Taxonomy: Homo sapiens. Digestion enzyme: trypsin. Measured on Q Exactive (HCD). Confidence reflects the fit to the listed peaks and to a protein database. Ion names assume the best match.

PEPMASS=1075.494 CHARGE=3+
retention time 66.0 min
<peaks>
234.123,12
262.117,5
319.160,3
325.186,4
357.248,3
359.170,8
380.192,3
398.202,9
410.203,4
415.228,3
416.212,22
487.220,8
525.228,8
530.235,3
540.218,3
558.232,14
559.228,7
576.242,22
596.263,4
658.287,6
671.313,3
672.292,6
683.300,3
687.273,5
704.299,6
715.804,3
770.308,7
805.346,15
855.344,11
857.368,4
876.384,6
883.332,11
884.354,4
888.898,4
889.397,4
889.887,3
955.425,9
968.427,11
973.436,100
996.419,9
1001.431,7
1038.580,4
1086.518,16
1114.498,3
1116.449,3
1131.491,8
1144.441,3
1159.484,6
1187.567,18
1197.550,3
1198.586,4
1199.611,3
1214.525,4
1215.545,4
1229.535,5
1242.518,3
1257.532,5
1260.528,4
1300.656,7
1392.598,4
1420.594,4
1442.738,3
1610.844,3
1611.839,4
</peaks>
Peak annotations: none made
Likeliest peptide: no peptide assigned